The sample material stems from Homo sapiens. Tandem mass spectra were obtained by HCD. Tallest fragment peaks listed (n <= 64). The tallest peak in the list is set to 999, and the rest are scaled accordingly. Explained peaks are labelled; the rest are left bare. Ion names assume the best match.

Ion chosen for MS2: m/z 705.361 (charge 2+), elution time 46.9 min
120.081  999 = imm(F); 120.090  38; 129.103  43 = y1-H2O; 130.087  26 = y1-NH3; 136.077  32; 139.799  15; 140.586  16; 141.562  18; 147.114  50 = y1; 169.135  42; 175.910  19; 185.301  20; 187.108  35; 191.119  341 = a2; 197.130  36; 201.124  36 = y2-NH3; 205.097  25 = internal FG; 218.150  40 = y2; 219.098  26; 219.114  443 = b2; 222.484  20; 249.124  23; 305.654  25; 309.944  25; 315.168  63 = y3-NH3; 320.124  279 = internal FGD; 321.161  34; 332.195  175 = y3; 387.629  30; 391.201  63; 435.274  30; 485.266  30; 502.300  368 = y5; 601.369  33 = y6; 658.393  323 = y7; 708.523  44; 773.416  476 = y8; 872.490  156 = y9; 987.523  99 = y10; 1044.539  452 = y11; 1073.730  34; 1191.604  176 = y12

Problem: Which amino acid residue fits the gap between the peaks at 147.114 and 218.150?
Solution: The two peaks differ by 71.036; this matches alanine (A), residue mass 71.037.

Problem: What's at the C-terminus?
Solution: Lysine (K).

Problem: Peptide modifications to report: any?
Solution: Negative.

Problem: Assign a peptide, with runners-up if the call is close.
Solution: FAFGDVDGVGINAK
Match probability: 0.99
Other candidates: none close

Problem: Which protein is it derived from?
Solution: NHL repeat-containing protein 2 (NHLRC2, Q8NBF2), residues 460 to 473.